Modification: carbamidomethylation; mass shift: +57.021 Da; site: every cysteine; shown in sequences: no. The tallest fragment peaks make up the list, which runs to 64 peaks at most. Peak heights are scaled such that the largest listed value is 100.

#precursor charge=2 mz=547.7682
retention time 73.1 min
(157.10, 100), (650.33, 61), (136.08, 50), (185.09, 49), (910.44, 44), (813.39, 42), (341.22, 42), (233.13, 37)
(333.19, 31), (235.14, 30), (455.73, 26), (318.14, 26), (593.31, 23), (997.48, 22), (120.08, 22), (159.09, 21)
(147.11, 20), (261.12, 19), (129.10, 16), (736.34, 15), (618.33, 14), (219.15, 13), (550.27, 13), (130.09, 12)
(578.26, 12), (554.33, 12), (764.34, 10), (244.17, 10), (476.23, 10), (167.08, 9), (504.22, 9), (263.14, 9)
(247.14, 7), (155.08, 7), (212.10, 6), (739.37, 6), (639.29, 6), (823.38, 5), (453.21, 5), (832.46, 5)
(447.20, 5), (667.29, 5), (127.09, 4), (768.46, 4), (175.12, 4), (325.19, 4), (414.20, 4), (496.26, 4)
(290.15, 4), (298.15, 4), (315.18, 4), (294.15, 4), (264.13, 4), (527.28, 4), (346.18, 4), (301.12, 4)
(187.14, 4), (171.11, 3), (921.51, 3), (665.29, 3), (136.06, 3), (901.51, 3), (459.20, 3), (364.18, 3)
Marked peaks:
147.11 y1
333.19 y2
496.26 y3
593.31 y4
650.33 y5
813.39 y6
910.44 y7
455.73 y7++
997.48 y8
185.09 b2
129.10 y1-H2O
130.09 y1-NH3
315.18 y2-H2O
167.08 b2-H2O
264.13 b3-H2O
157.10 a2
127.09 internal GP-CO
155.08 internal GP
233.13 internal PY-CO
261.12 internal PY
318.14 internal PYG
447.20 internal PYW
504.22 internal GPYW
578.26 internal PYGPY
764.34 internal PYGPYW
136.08 immonium Y
159.09 immonium W
Suggested sequence: PSPYGPYWK (confidence 99%)
Elemental formula: C55H71N11O13 | Theoretical neutral mass: 1093.5233 Da | Precursor error: -1.3 ppm | Bonds covered: 8 of 8 | Cleavage: one end was not made by the enzyme | Order taken from the database: none

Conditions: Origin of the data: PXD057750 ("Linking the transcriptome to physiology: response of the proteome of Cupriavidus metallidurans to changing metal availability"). Source organism: Cupriavidus metallidurans CH34. Sample conditions: medium: Tris-buffered mineral salt medium with sodium gluconate. Proteins were cut into peptides with trypsin. The fragmentation method was HCD, and the measurements were made on Orbitrap Exploris 480.